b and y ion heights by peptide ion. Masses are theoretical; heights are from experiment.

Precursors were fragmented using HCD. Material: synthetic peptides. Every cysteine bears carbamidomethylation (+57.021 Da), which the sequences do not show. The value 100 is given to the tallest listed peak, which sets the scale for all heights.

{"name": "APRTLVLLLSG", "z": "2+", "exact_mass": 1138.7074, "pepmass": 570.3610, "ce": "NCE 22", "peaks": [[163.071, 25, "y(2)"], [276.155, 22, "y(3)"], [376.245, 5, "b(7)^2"], [389.239, 5, "y(4)"], [432.787, 81, "b(8)^2"], [489.329, 74, "b(9)^2"], [532.845, 41, "b(10)^2"], [638.398, 7, "b(6)"], [751.482, 33, "b(7)"], [864.567, 100, "b(8)"], [977.651, 36, "b(9)"]]}

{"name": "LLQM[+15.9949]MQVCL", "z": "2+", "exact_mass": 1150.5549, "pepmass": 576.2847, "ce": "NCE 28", "peaks": [[132.102, 27, "y(1)"], [292.133, 100, "y(2)"], [355.234, 21, "b(3)"], [633.310, 22, "b(5)"], [761.368, 39, "b(6)"], [860.437, 39, "b(7)"]]}

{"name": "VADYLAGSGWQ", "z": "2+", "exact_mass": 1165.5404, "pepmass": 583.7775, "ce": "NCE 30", "peaks": [[147.076, 100, "y(1)"], [171.113, 12, "b(2)"], [286.140, 22, "b(3)"], [333.156, 14, "y(2)"], [390.177, 4, "y(3)"], [449.203, 7, "b(4)"], [477.209, 5, "y(4)"], [534.231, 15, "y(5)"], [562.287, 9, "b(5)"], [605.268, 14, "y(6)"], [633.324, 5, "b(6)"], [690.346, 2, "b(7)"], [718.352, 4, "y(7)"], [834.399, 2, "b(9)"]]}

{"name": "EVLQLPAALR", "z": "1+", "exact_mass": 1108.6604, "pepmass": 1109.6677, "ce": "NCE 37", "peaks": [[175.119, 100, "y(1)"], [229.118, 88, "b(2)"], [288.203, 14, "y(2)"], [342.202, 62, "b(3)"], [470.261, 39, "b(4)"], [527.330, 34, "y(5)"], [583.345, 5, "b(5)"], [640.414, 8, "y(6)"]]}

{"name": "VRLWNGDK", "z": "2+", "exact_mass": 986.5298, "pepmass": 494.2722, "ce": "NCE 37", "peaks": [[147.113, 100, "y(1)"], [256.177, 27, "b(2)"], [262.140, 21, "y(2)"], [319.161, 18, "y(3)"], [369.261, 12, "b(3)"], [433.204, 10, "y(4)"], [555.340, 21, "b(4)"], [669.383, 22, "b(5)"], [726.405, 19, "b(6)"], [732.367, 12, "y(6)"], [841.432, 63, "b(7)"], [888.469, 7, "y(7)"]]}

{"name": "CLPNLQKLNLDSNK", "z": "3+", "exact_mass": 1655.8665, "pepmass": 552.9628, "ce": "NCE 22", "peaks": [[147.113, 1, "y(1)"], [261.156, 1, "y(2)"], [274.122, 19, "b(2)"], [348.188, 2, "y(3)"], [371.175, 1, "b(3)"], [402.217, 1, "y(7)^2"], [463.215, 1, "y(4)"], [466.264, 1, "y(8)^2"], [530.293, 1, "y(9)^2"], [541.295, 2, "b(9)^2"], [576.299, 1, "y(5)"], [586.835, 1, "y(10)^2"], [598.302, 1, "b(5)"], [643.857, 3, "y(11)^2"], [690.342, 2, "y(6)"], [692.383, 100, "y(12)^2"], [698.866, 1, "b(12)^2"], [726.360, 1, "b(6)"], [748.925, 1, "y(13)^2"], [803.426, 1, "y(7)"], [931.521, 1, "y(8)"], [1172.663, 1, "y(10)"]]}

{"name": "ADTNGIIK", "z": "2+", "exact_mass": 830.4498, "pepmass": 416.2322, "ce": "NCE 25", "peaks": [[147.113, 23, "y(1)"], [187.071, 42, "b(2)"], [260.197, 17, "y(2)"], [272.676, 1, "y(5)^2"], [288.119, 4, "b(3)"], [323.200, 5, "y(6)^2"], [373.281, 2, "y(3)"], [380.714, 2, "y(7)^2"], [402.162, 1, "b(4)"], [430.302, 16, "y(4)"], [459.183, 1, "b(5)"], [544.345, 22, "y(5)"], [572.267, 2, "b(6)"], [645.393, 100, "y(6)"], [685.352, 1, "b(7)"], [760.420, 39, "y(7)"]]}